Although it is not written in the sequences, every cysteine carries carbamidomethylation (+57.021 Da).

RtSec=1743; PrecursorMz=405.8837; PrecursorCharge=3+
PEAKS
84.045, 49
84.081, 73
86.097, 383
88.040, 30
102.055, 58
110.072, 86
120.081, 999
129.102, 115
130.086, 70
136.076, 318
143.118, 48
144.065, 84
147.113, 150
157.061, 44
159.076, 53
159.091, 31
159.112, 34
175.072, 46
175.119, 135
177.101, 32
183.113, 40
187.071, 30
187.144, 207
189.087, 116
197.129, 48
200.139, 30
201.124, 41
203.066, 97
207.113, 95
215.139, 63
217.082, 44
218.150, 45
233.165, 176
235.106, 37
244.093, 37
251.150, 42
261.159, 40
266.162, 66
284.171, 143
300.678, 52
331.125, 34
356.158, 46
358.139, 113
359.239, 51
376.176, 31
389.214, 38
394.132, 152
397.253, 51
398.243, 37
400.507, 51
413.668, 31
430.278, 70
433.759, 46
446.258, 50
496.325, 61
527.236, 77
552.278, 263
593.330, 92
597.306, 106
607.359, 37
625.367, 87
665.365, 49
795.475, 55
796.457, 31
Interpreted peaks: 147.113 y1+ +K | 284.171 y2+ +H | 397.253 y3+ +I | 496.325 y4+ +V | 625.367 y5+ +E | 795.475 y7+ +GL | 398.243 y7++ | 433.759 y8++ +A | 235.106 b2+ +FS | 129.102 y1-H2O+ | 130.086 y1-NH3+ | 266.162 y2-H2O+ | 607.359 y5-H2O+ | 207.113 a2+ | 244.093 DAG internal | 331.125 SDAG internal | 84.045 imm. E-H2O | 84.081 imm. K-NH3 | 86.097 imm. L/I | 88.040 imm. D | 102.055 imm. E | 110.072 imm. H | 120.081 imm. F
ID: FSDAGLEVIHK, probability 0.99
Theoretical neutral mass: 1214.6295 Da
Source protein: Uncharacterized protein (PSYICH_LOCUS3394, A0A9P0GA12)
Taxon: Psylliodes chrysocephalus
Neutral mass: 1214.629 Da
Residues the ladder does not order: F1-S2, G5-L6

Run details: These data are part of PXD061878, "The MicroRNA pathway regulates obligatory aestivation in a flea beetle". Sampled organism(s): Psylliodes chrysocephalus. Proteins were digested with trypsin. Recorded with HCD fragmentation (instrument: Q Exactive).